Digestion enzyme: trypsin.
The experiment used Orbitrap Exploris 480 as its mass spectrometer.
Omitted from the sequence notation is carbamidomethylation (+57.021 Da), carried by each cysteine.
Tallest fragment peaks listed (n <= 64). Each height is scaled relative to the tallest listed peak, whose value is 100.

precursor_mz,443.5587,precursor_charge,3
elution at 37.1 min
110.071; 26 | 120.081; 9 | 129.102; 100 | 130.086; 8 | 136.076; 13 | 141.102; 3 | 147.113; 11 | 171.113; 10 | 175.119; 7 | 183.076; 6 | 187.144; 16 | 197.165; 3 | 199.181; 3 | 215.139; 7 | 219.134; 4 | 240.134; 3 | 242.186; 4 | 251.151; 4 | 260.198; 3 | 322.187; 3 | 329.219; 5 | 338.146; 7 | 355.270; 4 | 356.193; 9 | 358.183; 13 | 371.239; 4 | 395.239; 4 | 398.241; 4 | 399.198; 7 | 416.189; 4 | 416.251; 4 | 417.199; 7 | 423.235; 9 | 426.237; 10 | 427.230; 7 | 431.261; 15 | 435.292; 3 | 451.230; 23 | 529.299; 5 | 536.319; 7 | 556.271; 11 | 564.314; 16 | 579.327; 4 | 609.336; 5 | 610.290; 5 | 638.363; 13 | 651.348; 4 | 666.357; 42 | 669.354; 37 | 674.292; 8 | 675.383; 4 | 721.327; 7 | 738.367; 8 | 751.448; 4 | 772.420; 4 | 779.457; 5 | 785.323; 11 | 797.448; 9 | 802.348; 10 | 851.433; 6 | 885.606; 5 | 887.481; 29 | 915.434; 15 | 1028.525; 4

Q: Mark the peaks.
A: y1-H2O (129.10) | imm(H) (110.07) | y7 (915.43) | y1 (147.11) | y6-NH3 (785.32) | y6 (802.35) | y5 (674.29) | y1-NH3 (130.09) | b2-NH3 (183.08) | y7-CH4SO (851.43) | y5-CH4SO (610.29) | y8 (1028.53)

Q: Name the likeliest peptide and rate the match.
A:
1) AQTIIQENM[+15.9949]HK	99%

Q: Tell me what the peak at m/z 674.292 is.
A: For m/z 674.292, the assignment is y5: the last 5 residues (ENMHK), charge 1+.

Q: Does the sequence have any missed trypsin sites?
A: None were missed.